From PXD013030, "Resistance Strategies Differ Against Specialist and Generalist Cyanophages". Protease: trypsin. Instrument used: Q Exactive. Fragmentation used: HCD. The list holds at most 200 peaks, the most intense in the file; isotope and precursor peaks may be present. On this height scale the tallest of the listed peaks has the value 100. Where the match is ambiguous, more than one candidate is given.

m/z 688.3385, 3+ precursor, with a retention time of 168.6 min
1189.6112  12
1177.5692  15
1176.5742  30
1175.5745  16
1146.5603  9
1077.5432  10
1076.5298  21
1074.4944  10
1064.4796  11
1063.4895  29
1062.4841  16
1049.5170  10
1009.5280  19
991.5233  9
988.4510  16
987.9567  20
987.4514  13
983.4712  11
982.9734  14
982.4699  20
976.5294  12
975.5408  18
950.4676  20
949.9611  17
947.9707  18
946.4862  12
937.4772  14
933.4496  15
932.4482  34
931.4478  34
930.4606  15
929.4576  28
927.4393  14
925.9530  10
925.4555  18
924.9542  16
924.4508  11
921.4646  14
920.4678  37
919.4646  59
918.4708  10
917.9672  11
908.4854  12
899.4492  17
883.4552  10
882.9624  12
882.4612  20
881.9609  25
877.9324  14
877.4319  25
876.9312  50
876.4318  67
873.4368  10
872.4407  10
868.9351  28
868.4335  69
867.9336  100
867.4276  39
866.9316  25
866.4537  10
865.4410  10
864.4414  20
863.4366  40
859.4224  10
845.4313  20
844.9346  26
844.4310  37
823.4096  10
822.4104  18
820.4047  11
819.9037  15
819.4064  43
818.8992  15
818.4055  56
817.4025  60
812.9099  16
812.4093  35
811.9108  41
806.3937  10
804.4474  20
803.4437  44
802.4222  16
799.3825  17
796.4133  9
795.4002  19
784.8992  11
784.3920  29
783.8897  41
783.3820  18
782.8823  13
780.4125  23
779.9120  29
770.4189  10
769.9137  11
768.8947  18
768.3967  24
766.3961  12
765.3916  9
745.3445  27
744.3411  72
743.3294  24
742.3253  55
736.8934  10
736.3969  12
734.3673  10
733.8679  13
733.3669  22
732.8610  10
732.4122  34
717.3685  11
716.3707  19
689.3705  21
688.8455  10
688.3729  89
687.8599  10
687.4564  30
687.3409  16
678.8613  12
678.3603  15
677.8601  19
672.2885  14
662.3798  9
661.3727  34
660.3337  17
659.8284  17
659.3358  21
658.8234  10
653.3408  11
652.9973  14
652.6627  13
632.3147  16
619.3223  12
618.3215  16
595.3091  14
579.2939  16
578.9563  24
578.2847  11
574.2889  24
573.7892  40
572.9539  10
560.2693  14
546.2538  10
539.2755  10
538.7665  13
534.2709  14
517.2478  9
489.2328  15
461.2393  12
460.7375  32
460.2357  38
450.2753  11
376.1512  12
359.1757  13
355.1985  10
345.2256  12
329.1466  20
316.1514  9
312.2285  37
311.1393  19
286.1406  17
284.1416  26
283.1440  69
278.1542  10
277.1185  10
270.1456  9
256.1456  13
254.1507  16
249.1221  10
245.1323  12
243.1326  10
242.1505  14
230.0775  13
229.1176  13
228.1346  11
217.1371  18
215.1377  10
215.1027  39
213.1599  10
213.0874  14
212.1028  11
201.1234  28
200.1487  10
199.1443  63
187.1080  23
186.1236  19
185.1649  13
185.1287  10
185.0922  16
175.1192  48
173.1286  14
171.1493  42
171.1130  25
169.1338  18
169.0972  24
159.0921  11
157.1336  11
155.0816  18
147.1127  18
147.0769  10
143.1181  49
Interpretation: VDNPATFELFGKP(ox)GHFDR
Probability correct: 65%
Runners-up: VDNPATFELFGKPGH(ox)FDR (prob. 5%)
Ions assigned (top candidate): {"175.1192": "y1", "187.1080": "a2", "215.1027": "b2", "270.1456": "internal PAT", "316.1514": "y5++", "329.1466": "b3", "538.7665": "y9++", "546.2538": "internal PATFE", "578.9563": "y15+++", "579.2939": "y15+++ M+1", "595.3091": "y10++", "659.3358": "internal PATFEL", "659.8284": "y11++", "660.3337": "y11++ M+1", "733.3669": "y12++", "733.8679": "y12++ M+1", "734.3673": "y12++ M+2", "744.3411": "y6", "745.3445": "y6 M+1", "783.8897": "y13++", "784.3920": "y13++ M+1", "784.8992": "y13++ M+2", "859.4224": "y15-NH3++", "867.9336": "y15++", "868.4335": "y15++ M+1", "868.9351": "y15++ M+2", "872.4407": "y7", "873.4368": "y7 M+1", "924.9542": "y16++", "925.4555": "y16++ M+1", "925.9530": "y16++ M+2", "929.4576": "y8", "930.4606": "y8 M+1", "982.4699": "y17++", "982.9734": "y17++ M+1", "983.4712": "y17++ M+2", "1076.5298": "y9", "1189.6112": "y10"}